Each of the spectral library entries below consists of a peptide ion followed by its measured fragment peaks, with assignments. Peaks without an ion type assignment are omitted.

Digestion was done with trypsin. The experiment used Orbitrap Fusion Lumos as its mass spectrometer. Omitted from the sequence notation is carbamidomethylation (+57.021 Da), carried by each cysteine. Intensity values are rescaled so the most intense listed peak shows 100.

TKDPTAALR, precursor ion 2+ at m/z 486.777
peak 112.087 I=2.8 "imm. R-NH3"
peak 158.092 I=6.3 "y1-NH3"
peak 175.119 I=45.6 "y1"
peak 212.139 I=4.7 "b2-H2O"
peak 213.123 I=1.4 "b2-NH3"
peak 226.118 I=3.2 "int TAA-H2O"
peak 230.150 I=14.3 "b2"
peak 244.129 I=3.1 "int TAA"
peak 314.692 I=3.2 "y6++"
peak 327.165 I=3.8 "b3-H2O"
peak 345.176 I=18.2 "b3"
peak 430.277 I=2.5 "y4"
peak 531.327 I=4.1 "y5"
peak 610.368 I=2.4 "y6-H2O"
peak 611.354 I=1.7 "y6-NH3"
peak 628.377 I=100.0 "y6"
peak 726.380 I=1.5 "y7-NH3"
peak 743.404 I=47.2 "y7"
peak 871.501 I=4.7 "y8"
Confidence in the match: 98%

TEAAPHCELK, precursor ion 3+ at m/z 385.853
peak 102.055 I=15.7 "imm. E"
peak 110.071 I=16.6 "imm. H"
peak 129.102 I=59.9 "y1-H2O"
peak 130.086 I=33.6 "y1-NH3"
peak 147.112 I=55.3 "y1"
peak 203.102 I=49.7 "a2"
peak 213.087 I=7.1 "b2-H2O"
peak 231.097 I=16.0 "b2"
peak 240.133 I=13.6 "int AAP"
peak 260.198 I=21.3 "y2"
peak 403.163 I=10.1 "int CEL"
peak 524.189 I=21.0 "int PHCE"
peak 540.220 I=6.4 "int HCEL"
peak 549.268 I=46.8 "y4"
peak 637.272 I=6.1 "int PHCEL"
peak 686.329 I=70.3 "y5"
peak 783.379 I=100.0 "y6"
peak 854.427 I=6.2 "y7"
Confidence in the match: 99%